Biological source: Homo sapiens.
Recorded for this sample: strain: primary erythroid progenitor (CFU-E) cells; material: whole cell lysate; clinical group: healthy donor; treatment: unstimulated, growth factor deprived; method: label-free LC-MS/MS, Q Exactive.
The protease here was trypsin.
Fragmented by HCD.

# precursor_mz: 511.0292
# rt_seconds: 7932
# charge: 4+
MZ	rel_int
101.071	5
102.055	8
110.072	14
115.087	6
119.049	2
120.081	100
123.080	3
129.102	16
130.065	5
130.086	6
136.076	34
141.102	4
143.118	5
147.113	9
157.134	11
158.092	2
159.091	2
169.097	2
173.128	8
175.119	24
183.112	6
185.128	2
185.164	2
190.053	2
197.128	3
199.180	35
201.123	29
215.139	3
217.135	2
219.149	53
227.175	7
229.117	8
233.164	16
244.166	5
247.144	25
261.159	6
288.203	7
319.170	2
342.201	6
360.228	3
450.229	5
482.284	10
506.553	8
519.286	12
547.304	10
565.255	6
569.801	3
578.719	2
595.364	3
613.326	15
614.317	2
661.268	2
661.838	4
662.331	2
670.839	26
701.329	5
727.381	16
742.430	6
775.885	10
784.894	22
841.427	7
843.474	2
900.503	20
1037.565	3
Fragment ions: immonium H at 110.072; immonium F at 120.081; y(1)-NH3 at 158.092; y(1) at 175.119; int. LI-CO at 199.180; int. ID-CO at 201.123; a(2) at 219.149; int. LI at 227.175; int. ID at 229.117; int. FL-CO at 233.164; b(2) at 247.144; int. FL at 261.159; y(2) at 288.203; int. LID at 342.201; b(3) at 360.228; y(4) at 482.284; y(9)++ at 519.286; y(5) at 595.364; y(11)++ at 613.326; y(12)-H2O++ at 661.838; y(12)-NH3++ at 662.331; y(12)++ at 670.839; y(13)++ at 727.381; y(6) at 742.430; y(14)-H2O++ at 775.885; y(14)++ at 784.894; y(15)++ at 841.427; y(7) at 843.474; y(8) at 900.503; y(9) at 1037.565
ID: VFLIDLN[Deamidated]STHGTFLGHIR
Reliability: 0.99
Mods: deamidation on N7
Formula: C94H145N25O26
Precursor error: +4.1 ppm
Order not fixed by the main ion series: V1-F2, S8-T9, G15-H16